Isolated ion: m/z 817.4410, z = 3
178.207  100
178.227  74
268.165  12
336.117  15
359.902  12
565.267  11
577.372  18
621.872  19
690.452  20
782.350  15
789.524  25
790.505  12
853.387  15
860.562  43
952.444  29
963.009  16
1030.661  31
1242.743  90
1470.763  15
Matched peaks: [(577.372, "y5"), (690.452, "y6"), (789.524, "y7"), (860.562, "y8"), (1030.661, "y10"), (1242.743, "y12"), (621.872, "y12^2"), (336.117, "b3"), (782.350, "b6"), (853.387, "b7"), (952.444, "b8")]
Possible peptides:
* YGDFGK[+114.0429]AVQQPDGLAVLGIFLK (0.90)
Calculated mass: 2449.3005 Da
Matched intensity: 56%
Bond coverage: 10 of 21
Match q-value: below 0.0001
Source protein: Carbonic anhydrase 2 (CA2, P00918)
Species: Homo sapiens
Precursor neutral mass: 2449.301 Da

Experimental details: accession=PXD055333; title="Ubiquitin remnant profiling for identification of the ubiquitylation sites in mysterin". The sample under study is from Homo sapiens. Sample conditions: strain: HEK293T; material: cells; genotype: mysterin ATPase mutant (K2426A/K2775A) overexpression; extract: K-ε-GG ubiquitin remnant peptide enrichment. Protein cleavage by trypsin. Run on Orbitrap Fusion Lumos, fragmented with HCD.